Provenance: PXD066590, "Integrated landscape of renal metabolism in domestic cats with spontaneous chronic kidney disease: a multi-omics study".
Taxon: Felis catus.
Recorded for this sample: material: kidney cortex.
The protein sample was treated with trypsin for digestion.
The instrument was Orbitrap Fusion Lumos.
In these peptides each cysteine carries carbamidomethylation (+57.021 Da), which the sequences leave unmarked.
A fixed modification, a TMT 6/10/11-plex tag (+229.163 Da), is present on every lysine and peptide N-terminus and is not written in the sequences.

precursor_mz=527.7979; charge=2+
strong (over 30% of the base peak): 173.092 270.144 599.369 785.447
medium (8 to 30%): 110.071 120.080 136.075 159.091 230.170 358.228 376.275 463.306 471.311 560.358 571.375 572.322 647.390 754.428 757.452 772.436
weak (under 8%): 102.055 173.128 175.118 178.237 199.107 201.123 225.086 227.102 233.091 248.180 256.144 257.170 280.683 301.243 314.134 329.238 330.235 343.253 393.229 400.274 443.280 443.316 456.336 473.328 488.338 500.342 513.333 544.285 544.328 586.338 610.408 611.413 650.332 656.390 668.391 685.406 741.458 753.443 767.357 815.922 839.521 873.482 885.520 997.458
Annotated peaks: 159.091 = immonium W, 173.092 = y2, 230.170 = tag ion, 270.144 = y3, 330.235 = a1, 358.228 = b1, 443.316 = a2, 471.311 = b2, 571.375 = a3, 599.369 = b3, 757.452 = a4, 785.447 = b4
Likeliest peptide: QLQWPPG - 0.95
Elemental formula: C47[13C]4H76N11[15N]O12
Intensity explained: 54%
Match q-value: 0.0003